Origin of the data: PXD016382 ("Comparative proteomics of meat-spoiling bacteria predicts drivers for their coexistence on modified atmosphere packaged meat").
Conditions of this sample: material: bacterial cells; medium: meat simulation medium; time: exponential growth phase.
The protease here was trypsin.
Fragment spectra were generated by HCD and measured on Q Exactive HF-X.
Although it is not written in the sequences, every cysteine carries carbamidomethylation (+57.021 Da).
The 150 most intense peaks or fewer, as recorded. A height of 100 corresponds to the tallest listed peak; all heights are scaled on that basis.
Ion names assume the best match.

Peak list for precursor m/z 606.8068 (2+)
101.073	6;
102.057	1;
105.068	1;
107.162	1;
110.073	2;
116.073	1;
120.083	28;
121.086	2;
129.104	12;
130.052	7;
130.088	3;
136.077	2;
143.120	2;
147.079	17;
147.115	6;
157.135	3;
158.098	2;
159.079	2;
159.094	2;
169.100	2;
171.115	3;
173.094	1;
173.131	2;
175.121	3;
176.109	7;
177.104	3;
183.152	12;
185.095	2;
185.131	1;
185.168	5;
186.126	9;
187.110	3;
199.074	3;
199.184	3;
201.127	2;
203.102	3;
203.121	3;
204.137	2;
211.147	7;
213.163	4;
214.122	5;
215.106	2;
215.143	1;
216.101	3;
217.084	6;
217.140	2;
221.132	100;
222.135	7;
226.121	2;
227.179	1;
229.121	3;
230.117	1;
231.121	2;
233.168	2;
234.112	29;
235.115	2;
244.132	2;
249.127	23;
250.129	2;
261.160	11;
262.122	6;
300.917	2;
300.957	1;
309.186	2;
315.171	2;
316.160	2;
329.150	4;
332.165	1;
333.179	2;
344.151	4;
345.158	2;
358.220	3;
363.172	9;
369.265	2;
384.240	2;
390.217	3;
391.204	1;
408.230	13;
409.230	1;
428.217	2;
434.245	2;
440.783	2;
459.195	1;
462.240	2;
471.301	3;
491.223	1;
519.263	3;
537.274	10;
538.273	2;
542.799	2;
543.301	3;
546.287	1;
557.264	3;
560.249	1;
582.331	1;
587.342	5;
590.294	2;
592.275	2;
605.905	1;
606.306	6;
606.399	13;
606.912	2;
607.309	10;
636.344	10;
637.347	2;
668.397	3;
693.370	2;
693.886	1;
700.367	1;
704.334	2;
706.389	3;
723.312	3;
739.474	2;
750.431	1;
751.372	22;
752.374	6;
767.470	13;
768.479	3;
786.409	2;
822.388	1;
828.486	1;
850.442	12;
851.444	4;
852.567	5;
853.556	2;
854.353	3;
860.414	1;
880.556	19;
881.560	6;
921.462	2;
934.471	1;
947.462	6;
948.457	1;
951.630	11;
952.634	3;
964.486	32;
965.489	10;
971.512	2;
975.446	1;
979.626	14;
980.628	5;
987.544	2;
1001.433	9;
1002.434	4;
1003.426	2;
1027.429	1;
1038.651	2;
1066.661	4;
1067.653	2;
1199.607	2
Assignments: 147.115 y1 +K, 261.160 y2 +N, 408.230 y3 +F, 537.274 y4 +E, 636.344 y5 +V, 751.372 y6 +D, 850.442 y7 +V, 964.486 y8 +N, 249.127 b2 +TF, 363.172 b3 +N, 462.240 b4 +V, 129.104 y1-H2O, 130.088 y1-NH3, 244.132 y2-NH3, 390.217 y3-H2O, 391.204 y3-NH3, 519.263 y4-H2O, 947.462 y8-NH3, 345.158 b3-H2O, 221.132 a2, 434.245 a4, 186.126 internal NV-CO, 187.110 internal VD-CO, 201.127 internal VE-CO, 214.122 internal NV, 215.106 internal VD, 229.121 internal VE, 262.122 internal FN, 329.150 internal NVD, 344.151 internal DVE, 428.217 internal NVDV, 491.223 internal DVEF, 102.057 imm E, 120.083 imm F, 121.086 imm F isotope, 222.135 a2 isotope, 250.129 b2 isotope, 409.230 y3 isotope, 538.273 y4 isotope, 637.347 y5 isotope, 752.374 y6 isotope, 851.444 y7 isotope, 948.457 y8-NH3 isotope, 965.489 y8 isotope
Assignment: TFNVDVEFNK
Certainty: 0.99
PTMs: none; Elemental formula: C55H81N13O18; Monoisotopic mass: 1211.5823 Da; Precursor neutral mass: 1211.599 Da
Further peaks fit a co-eluting peptide: VLRPAMVIVSQ (2+), giving 147.079 y1, 213.163 b2, 234.112 y2, 333.179 y3, 369.265 b3, 668.397 b6, 767.470 b7, 880.556 b8, 979.626 b9, 1066.661 b10